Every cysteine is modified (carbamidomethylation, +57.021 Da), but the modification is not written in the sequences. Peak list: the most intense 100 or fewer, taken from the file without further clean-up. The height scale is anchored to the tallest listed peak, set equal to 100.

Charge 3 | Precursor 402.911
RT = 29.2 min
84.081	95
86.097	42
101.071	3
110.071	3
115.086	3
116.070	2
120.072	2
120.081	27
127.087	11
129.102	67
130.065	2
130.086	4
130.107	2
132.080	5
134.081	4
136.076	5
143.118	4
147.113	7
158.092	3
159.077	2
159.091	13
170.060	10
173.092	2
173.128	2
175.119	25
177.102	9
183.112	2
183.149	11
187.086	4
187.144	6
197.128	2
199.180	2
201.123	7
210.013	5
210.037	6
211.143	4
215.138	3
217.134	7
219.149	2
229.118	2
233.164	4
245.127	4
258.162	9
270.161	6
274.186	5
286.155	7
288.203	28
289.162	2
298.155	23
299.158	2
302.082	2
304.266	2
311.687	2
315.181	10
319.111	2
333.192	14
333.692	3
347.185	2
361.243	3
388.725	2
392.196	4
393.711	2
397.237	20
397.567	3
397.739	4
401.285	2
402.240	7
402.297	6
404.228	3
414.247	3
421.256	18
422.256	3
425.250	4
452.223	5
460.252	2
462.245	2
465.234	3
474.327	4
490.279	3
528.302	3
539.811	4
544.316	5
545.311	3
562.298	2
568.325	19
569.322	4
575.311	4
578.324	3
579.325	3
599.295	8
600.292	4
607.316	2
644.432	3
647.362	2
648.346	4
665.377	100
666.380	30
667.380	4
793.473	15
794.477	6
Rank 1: KVWKPFFVR (99%)
Modified residues: none
Chemical formula: C62H91N15O10
Monoisotopic mass: 1205.7073 Da
Cleavages seen: 8 of 8
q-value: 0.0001
Protein match: Cyclic phosphodiesterase-like protein (TGGT1_249780, S7V0M9)
Species: Toxoplasma gondii
Ion assignments: 175.119 y1, 274.186 y2, 421.256 y3, 568.325 y4, 665.377 y5, 333.192 y5^2+, 793.473 y6, 397.237 y6^2+, 490.279 y7^2+, 539.811 y8^2+, 414.247 b3, 158.092 y1-NH3, 648.346 y5-NH3, 388.725 y6-NH3^2+, 211.143 b2-NH3, 311.687 b5-NH3^2+, 392.196 int(PFF), 84.081 Imm-K-NH3, 120.081 Imm-F, 159.091 Imm-W, 333.692 y5^2+ isotope, 397.739 y6^2+ isotope, 422.256 y3 isotope, 666.380 y5 isotope, 667.380 y5 2nd isotope, 794.477 y6 isotope

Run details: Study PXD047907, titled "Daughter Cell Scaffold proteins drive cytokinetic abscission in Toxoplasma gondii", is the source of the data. Taxon: Toxoplasma gondii GT1. Sample details: material: tachyzoites. Digested with trypsin. Spectrometer: Q Exactive.